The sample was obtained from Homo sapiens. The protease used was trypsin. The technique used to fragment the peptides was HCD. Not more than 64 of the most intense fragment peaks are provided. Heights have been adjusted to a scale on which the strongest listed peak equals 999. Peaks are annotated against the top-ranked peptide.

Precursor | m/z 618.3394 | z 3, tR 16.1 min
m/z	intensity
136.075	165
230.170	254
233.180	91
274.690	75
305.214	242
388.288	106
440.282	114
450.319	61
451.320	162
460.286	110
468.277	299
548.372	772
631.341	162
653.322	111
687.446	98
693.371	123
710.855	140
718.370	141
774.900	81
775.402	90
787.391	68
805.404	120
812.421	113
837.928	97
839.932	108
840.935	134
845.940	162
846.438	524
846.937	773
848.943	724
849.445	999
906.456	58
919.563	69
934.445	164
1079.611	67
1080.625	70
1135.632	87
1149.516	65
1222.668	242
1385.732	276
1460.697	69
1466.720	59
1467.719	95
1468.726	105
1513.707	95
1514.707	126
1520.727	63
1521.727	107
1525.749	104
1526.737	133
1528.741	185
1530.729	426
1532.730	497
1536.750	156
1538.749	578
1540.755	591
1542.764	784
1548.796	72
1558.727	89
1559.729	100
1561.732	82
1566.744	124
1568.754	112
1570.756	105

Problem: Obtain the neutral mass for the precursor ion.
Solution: The calculation (m/z − 1.00728) × 3 returns 1851.996 Da.

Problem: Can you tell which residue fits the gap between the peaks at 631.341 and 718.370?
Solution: The interval measures 87.029 and matches serine (S), residue mass 87.032.

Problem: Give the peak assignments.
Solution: y1 +K(+304.21) 451.320, y2 +P 548.372, y2^2+ 274.690, y5 +NTR 919.563, y5^2+ 460.286, y7 +SE 1135.632, y8 +S 1222.668, y9 +Y 1385.732, y9^2+ 693.371, b1 +(+304.21)-Y 468.277, b2 +Y 631.341, b3 +S 718.370, b4 +S 805.404, b5 +E 934.445, b8^2+ +NTR 653.322, y3-NH3 687.446, b4-H2O 787.391, a1 440.282, a5 906.456, Imm-Y 136.075, cleaved tag 305.214

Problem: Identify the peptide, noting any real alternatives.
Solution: (+304.21)-YYSSENTRPK(+304.21) (secure, 99%)

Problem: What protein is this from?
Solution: Structural maintenance of chromosomes protein 6 (SMC6, Q96SB8), residues 649 to 658.

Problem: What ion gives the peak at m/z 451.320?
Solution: That's y1 at m/z 451.320, in other words the last residue (K), charge 1+.

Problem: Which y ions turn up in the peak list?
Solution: y1, y2, y5, y7, y8 and y9.

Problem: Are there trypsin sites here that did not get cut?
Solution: The peptide contains none.